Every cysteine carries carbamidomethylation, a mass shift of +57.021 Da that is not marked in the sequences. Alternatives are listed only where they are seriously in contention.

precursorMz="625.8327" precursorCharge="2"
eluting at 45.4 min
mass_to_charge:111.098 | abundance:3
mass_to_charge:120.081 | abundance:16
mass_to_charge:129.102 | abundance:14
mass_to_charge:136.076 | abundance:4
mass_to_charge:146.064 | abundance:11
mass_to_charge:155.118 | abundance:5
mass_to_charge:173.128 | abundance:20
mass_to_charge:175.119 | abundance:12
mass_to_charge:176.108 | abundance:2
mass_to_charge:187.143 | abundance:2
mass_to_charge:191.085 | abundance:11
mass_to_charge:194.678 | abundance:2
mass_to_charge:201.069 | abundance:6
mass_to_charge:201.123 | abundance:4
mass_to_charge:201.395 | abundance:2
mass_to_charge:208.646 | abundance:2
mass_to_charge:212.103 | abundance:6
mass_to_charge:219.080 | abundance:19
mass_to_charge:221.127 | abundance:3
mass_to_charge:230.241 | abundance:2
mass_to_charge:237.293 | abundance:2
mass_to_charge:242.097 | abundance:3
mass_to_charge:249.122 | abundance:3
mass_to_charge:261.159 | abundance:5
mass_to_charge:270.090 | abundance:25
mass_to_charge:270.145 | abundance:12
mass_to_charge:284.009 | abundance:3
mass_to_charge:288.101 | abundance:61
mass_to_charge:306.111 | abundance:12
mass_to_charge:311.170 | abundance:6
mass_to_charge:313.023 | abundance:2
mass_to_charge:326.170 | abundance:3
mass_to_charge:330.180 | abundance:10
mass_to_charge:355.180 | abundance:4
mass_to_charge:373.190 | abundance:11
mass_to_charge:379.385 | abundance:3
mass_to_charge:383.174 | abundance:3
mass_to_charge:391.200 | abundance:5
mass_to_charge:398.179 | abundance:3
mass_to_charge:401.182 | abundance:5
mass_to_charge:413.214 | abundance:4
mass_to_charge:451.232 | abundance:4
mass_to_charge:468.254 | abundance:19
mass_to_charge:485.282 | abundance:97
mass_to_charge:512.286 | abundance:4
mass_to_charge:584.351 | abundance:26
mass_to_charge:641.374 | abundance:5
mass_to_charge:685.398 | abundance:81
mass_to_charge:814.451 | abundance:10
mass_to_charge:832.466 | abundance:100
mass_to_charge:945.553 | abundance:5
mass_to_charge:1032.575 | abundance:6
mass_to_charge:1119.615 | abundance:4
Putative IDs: {"MSSIFTVPNVR": 0.99}
Modifications: none
Formula: C55H91N15O16S
Error: +1.6 ppm
Share of listed intensity explained: 78%
Protein: Cyclin-dependent kinase 14 (CDK14, O94921)
Residues: 432-442
Species: Homo sapiens
Neutral mass: 1249.651 Da
Residues whose order the peaks leave open: P8-V10
What each peak is: [(832.466, "y7"), (485.282, "y4"), (685.398, "y6"), (288.101, "b3-H2O"), (584.351, "y5"), (173.128, "internal SI-CO"), (468.254, "y4-NH3"), (219.080, "b2"), (120.081, "imm(F)"), (175.119, "y1"), (306.111, "b3"), (191.085, "a2"), (814.451, "y7-H2O"), (1032.575, "y9"), (212.103, "internal PN"), (311.170, "internal VPN"), (201.069, "b2-H2O"), (945.553, "y8"), (401.182, "b4-H2O"), (261.159, "internal IF"), (1119.615, "y10"), (201.123, "internal SI"), (249.122, "internal FT"), (221.127, "internal FT-CO")]

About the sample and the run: organism=Homo sapiens. Dissociation method: HCD.